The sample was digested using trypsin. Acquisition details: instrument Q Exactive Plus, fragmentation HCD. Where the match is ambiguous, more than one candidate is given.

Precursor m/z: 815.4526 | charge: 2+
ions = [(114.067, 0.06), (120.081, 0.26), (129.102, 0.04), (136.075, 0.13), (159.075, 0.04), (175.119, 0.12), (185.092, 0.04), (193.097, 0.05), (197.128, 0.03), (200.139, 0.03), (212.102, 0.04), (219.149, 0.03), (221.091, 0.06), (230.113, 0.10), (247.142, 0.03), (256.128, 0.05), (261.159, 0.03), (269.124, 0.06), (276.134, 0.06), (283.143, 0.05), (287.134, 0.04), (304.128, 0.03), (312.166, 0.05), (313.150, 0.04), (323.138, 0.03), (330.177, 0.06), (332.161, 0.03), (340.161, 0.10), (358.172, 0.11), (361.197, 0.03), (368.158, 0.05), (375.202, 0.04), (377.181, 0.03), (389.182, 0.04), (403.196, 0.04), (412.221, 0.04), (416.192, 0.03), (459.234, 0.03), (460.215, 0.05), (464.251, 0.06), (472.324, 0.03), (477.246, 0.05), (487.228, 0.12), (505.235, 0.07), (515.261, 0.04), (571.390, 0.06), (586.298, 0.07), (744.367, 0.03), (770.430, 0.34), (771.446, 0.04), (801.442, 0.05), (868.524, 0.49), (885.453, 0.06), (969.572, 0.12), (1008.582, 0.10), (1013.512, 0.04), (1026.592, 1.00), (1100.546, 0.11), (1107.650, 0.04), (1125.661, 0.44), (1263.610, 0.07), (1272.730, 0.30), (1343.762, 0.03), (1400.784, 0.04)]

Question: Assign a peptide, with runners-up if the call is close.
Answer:
1) GATGAFVGTPAEVALIR [99%]

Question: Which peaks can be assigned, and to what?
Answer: 175.119 (y1); 472.324 (y4); 571.390 (y5); 868.524 (y8); 969.572 (y9); 1026.592 (y10); 1125.661 (y11); 1272.730 (y12); 1343.762 (y13); 1400.784 (y14); 230.113 (b3); 287.134 (b4); 358.172 (b5); 505.235 (b6); 1008.582 (y10-H2O); 1107.650 (y11-H2O); 212.102 (b3-H2O); 269.124 (b4-H2O); 340.161 (b5-H2O); 487.228 (b6-H2O); 586.298 (b7-H2O); 744.367 (b9-H2O); 330.177 (a5); 477.246 (a6); 159.075 (int. TG); 219.149 (int. FV-CO); 247.142 (int. FV); 256.128 (int. GTP); 276.134 (int. GAF); 375.202 (int. GAFV); 377.181 (int. TGAF); 120.081 (F immonium)

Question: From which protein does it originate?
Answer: Mitochondrial 2-oxoglutarate/malate carrier protein (Slc25a11, Q9CR62), residues 130 to 146.

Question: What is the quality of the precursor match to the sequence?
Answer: Error in ppm: +1.3 (calculated m/z 815.4516).